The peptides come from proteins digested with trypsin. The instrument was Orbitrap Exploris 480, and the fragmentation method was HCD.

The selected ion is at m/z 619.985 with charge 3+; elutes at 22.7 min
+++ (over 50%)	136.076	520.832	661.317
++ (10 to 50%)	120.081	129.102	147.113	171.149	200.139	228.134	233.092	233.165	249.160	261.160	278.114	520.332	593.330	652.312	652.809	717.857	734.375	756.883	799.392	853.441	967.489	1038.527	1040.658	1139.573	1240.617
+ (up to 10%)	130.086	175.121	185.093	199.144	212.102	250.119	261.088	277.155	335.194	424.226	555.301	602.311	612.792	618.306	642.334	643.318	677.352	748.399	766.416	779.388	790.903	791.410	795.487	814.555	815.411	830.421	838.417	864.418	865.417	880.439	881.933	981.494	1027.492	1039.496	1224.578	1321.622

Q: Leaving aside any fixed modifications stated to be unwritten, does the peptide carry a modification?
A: Negative.

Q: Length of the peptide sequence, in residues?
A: A total of 16 residues.

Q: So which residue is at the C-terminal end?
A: Lysine (K)

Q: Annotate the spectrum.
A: 136.076 -> Imm-Y; 278.114 -> b_2+; 129.102 -> y_1-H2O+; 967.489 -> y_8+; 1139.573 -> y_10+; 1038.527 -> y_9+; 1240.617 -> y_11+; 147.113 -> y_1+; 853.441 -> y_7+; 734.375 -> y_13++; 677.352 -> y_12++; 791.410 -> y_14++ M+1; 261.088 -> b_2-NH3+; 766.416 -> y_6+; 790.903 -> y_14++; 250.119 -> a_2+; 748.399 -> y_6-H2O+; 130.086 -> y_1-NH3+

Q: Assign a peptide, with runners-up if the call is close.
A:
1) YNINLTTANSYQEAKK (prob. 99%)

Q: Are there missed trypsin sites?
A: Number missed: 1, directly after K15.

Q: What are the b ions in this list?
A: b2.